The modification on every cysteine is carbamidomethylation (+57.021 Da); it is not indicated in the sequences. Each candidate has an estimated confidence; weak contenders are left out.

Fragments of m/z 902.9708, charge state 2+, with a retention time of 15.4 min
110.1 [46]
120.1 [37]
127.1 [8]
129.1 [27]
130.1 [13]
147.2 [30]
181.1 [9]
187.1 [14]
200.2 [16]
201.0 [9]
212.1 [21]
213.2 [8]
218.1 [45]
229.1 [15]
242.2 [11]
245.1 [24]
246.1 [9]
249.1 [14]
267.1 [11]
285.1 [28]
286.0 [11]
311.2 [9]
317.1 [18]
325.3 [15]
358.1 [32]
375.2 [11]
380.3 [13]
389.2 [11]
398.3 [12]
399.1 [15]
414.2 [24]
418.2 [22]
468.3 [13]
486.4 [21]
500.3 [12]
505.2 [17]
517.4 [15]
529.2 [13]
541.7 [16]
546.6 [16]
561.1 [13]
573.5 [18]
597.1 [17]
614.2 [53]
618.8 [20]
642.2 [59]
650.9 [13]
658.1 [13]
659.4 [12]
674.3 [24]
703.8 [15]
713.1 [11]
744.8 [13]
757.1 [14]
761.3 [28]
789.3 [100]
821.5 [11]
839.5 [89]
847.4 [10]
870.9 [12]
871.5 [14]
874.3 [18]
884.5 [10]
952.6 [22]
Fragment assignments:
mz,ion
110.1,H immonium
120.1,F immonium
129.1,y1-H2O+
218.1,y2+
229.1,b2+
317.1,y3+
358.1,b3-H2O+
418.2,y4+
505.2,b4+
529.2,y5-NH3+
614.2,a5+
642.2,b5+
650.9,y11++
659.4,y6+
761.3,a6+
789.3,b6+
Rank 1: LDFEHFLPM[Oxidation]LQTVAK
Estimated confidence: 0.99
Modified residues: oxidation on M9; Theoretical neutral mass: 1803.9229 Da; Precursor mass error: +2.3 ppm; Intensity explained: 41%; Backbone bonds with an ion: 8 of 14; Measured neutral mass: 1803.927 Da

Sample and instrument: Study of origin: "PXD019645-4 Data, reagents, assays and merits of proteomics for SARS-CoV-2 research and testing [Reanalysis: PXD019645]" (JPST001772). Proteins were proteolysed with trypsin. The measurements were made on Orbitrap Fusion Lumos. MS2 resolution: low (0.5 m/z tolerance).